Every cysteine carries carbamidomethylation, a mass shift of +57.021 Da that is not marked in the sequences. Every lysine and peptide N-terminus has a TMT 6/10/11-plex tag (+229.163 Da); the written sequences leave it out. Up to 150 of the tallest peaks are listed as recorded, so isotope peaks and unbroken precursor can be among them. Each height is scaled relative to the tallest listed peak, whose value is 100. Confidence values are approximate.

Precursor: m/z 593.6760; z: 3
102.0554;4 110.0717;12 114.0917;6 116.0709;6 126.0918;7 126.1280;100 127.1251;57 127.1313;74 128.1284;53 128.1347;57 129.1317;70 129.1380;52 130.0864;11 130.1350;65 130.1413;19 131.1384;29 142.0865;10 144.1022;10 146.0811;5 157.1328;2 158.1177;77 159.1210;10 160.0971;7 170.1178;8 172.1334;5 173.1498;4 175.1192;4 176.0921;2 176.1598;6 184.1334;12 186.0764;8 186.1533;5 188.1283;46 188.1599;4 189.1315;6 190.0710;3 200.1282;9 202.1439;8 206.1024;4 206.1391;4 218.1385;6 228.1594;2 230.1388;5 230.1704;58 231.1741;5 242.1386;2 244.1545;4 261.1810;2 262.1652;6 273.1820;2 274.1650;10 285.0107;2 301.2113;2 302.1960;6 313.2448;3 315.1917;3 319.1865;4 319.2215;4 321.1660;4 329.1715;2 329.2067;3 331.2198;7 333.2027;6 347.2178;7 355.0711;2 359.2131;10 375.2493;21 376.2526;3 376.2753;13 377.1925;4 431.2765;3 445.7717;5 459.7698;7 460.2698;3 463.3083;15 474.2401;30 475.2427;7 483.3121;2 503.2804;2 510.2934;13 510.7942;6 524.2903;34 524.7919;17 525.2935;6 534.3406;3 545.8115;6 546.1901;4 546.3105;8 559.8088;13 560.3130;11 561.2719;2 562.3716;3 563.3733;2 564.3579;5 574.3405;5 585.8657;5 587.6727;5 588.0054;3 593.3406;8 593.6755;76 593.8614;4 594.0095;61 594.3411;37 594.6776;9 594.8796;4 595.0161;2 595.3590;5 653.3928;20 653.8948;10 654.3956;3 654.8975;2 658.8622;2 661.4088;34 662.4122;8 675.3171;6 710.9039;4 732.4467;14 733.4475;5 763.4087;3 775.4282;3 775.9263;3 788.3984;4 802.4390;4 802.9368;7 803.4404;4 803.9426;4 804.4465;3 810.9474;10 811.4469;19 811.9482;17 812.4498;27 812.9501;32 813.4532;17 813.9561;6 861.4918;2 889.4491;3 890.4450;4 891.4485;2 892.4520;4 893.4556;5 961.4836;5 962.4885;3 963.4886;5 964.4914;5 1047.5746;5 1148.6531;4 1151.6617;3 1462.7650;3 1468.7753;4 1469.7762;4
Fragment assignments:
y1 +K: 376.2753
y2 +S: 463.3083
y3 +T: 564.3579
y4 +P: 661.4088
y5 +A: 732.4467
y6 +E: 861.4918
y8^2 +SK: 653.3928
y9^2 +D: 710.9039
b1 +E: 359.2131
b2 +D: 474.2401
b3 +S: 561.2719
b4^2 +K: 459.7698
b5 +E: 1047.5746
b5^2: 524.2903
b6^2 +A: 559.8088
b8^2 +PT: 658.8622
y3-17^2: 274.1650
a1: 331.2198
parent-18^3: 587.6727
parent^3: 593.6755
int. SKE: 574.3405
immonium E: 102.0554
tag ion: 230.1704
tag reporter: 126.1280
tag reporter: 127.1251
tag reporter: 127.1313
tag reporter: 128.1284
tag reporter: 128.1347
tag reporter: 129.1317
tag reporter: 129.1380
tag reporter: 130.1350
tag reporter: 130.1413
tag reporter: 131.1384
tag ion isotope: 231.1741
b4^2 isotope: 460.2698
b2 isotope: 475.2427
b5^2 isotope: 524.7919
b5^2 2nd isotope: 525.2935
b6^2 isotope: 560.3130
parent-18^3 isotope: 588.0054
parent^3 isotope: 594.0095
parent^3 2nd isotope: 594.3411
parent^3 3rd isotope: 594.6776
y8^2 isotope: 653.8948
y8^2 2nd isotope: 654.3956
y8^2 3rd isotope: 654.8975
y4 isotope: 662.4122
y5 isotope: 733.4475
Peptide call: EDSKEAPTSK
Match confidence: 99%
Mods: only the fixed ones
Chemical formula: C68[13C]12H134N15[15N]3O26
Backbone bonds with an ion: 9 of 9
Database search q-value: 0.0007
Species: Mus musculus
Measured neutral mass: 1778.006 Da
Order taken from the database: none

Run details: organism=Mus musculus. The sample: strain: C57BL/6 background; material: tibialis anterior muscle; health: mixed: healthy and Duchenne muscular dystrophy models; time: 16 weeks of age; multiplexed genotypes: wild type, mdx, mdx52 (3 mice each); fraction: IEF fraction 57. Proteolysis was carried out with trypsin. Instrument: Q Exactive; fragmentation: HCD.